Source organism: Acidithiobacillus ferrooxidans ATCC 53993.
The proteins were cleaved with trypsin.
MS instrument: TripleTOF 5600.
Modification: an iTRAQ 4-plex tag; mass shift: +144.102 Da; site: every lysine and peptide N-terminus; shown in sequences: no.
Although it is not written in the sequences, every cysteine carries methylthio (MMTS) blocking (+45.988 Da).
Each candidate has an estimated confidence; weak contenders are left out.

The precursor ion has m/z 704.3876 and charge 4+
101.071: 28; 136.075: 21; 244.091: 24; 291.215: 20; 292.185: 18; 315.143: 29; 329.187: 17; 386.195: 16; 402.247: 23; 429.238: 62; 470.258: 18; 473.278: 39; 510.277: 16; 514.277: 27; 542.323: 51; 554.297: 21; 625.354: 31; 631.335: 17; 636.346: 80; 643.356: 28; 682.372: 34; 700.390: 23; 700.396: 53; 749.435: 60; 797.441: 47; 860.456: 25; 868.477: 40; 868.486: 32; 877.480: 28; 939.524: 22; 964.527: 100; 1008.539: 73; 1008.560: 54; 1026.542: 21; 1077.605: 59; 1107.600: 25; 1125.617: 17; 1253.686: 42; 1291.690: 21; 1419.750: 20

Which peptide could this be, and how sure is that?
FHITGPAASVQAAQDVLSQLYAQVR
Probability correct: 99%

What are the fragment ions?
ion	m/z
imm Q	101.071
imm Y	136.075
internal-QD	244.091
y3	402.247
b2	429.238
b8(2+)	470.258
y4	473.278
b3	542.323
b10-H2O(2+)	554.297
b4-H2O	625.354
y5	636.346
b5-H2O	682.372
b5	700.390
y6	749.435
b6	797.441
y7-NH3	860.456
b7	868.477
y7	877.480
b8	939.524
y8	964.527
b9-H2O	1008.539
b9	1026.542
y9	1077.605
b10-H2O	1107.600
b10	1125.617
b11	1253.686
y11	1291.690
y12	1419.750